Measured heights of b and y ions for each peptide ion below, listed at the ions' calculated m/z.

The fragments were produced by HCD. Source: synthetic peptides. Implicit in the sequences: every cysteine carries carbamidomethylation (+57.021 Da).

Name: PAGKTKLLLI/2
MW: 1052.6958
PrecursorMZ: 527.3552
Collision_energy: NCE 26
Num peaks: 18
132.10 70 y1+
169.10 140 b2+
226.12 30 b3+
245.19 160 y2+
348.72 20 b7++
354.21 30 b4+
405.27 100 b8++
443.31 50 y8++
461.81 999 b9++
478.83 70 y9++
583.36 40 b6+
599.45 20 y5+
696.44 40 b7+
700.50 60 y6+
809.52 200 b8+
885.61 150 y8+
922.61 40 b9+
956.65 50 y9+

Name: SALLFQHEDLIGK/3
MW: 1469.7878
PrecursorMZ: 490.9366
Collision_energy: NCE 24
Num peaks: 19
147.11 20 y1+
159.08 290 b2+
204.13 110 y2+
272.16 150 b3+
273.17 20 y5++
317.22 20 y3+
385.24 20 b4+
406.22 40 y7++
430.30 30 y4+
470.25 40 y8++
543.78 559 y9++
545.33 20 y5+
600.32 719 y10++
656.87 999 y11++
674.37 30 y6+
692.39 90 y12++
811.43 80 y7+
939.49 30 y8+
1086.56 30 y9+

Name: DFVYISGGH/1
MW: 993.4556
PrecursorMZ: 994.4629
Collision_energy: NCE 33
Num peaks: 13
156.08 519 y1+
213.10 260 y2+
263.10 579 b2+
270.12 350 y3+
357.15 829 y4+
362.17 999 b3+
470.24 290 y5+
525.23 220 b4+
633.30 220 y6+
638.32 30 b5+
732.37 40 y7+
839.39 10 b8+
879.44 20 y8+

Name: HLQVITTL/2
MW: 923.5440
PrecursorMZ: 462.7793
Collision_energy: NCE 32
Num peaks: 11
132.10 659 y1+
233.15 999 y2+
251.15 150 b2+
346.71 30 b6++
379.21 450 b3+
397.23 30 b7++
478.28 120 b4+
591.36 60 b5+
674.41 140 y6+
692.41 519 b6+
793.46 80 b7+

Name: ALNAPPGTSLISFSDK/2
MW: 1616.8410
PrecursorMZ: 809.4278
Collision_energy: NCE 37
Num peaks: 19
147.11 130 y1+
185.13 549 b2+
262.14 130 y2+
299.17 999 b3+
349.17 210 y3+
370.21 180 b4+
467.26 30 b5+
496.24 130 y4+
576.30 280 y11++
583.27 460 y5+
624.83 729 y12++
696.36 210 y6+
809.44 230 y7+
896.47 140 y8+
997.52 80 y9+
1054.54 230 y10+
1151.59 589 y11+
1248.65 679 y12+
1319.68 40 y13+

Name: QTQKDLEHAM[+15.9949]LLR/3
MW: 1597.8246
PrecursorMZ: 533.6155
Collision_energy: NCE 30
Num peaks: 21
175.12 454 y1+
230.11 204 b2+
288.20 91 y2+
310.18 45 y5++
358.17 45 b3+
378.71 954 y6++
401.29 272 y3+
443.23 159 y7++
490.74 68 b8++
499.78 613 y8++
548.32 431 y4+
557.29 659 y9++
619.36 999 y5+
621.34 749 y10++
685.37 295 y11++
735.89 272 y12++
756.42 363 y6+
843.42 45 b7+
885.46 91 y7+
998.55 45 y8+
1113.57 136 y9+

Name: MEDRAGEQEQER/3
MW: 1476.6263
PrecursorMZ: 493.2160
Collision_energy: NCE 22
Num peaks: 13
175.12 31 y1+
261.09 125 b2+
345.16 62 y5++
395.16 62 b7++
432.22 125 y3+
459.19 125 b8++
523.71 62 b9++
551.77 62 y9++
561.26 156 y4+
609.28 749 y10++
673.80 999 y11++
689.32 62 y5+
789.32 94 b7+

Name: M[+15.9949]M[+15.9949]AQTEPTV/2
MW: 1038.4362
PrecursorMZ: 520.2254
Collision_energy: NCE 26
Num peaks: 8
118.09 140 y1+
219.13 120 y2+
295.08 140 b2+
316.19 999 y3+
366.12 90 b3+
494.17 210 b4+
595.22 160 b5+
724.26 929 b6+

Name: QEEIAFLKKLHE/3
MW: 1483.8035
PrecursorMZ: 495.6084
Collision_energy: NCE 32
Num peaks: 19
148.06 170 y1+
258.11 40 b2+
285.12 380 y2+
327.70 90 y5++
384.24 280 y6++
387.15 20 b3+
398.20 140 y3+
457.78 400 y7++
493.30 999 y8++
526.30 260 y4+
549.84 390 y9++
600.85 10 b10++
614.36 330 y10++
654.39 360 y5+
669.38 30 b11++
678.88 70 y11++
767.48 250 y6+
914.55 100 y7+
985.58 80 y8+

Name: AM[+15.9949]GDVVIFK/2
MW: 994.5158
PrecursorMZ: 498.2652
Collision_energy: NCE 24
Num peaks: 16
147.11 90 y1+
219.08 310 b2+
276.10 40 b3+
294.18 210 y2+
391.13 30 b4+
407.27 130 y3+
462.75 450 y8++
490.20 30 b5+
506.33 120 y4+
589.27 50 b6+
605.40 80 y5+
702.35 40 b7+
720.43 50 y6+
777.45 999 y7+
849.42 20 b8+
924.49 20 y8+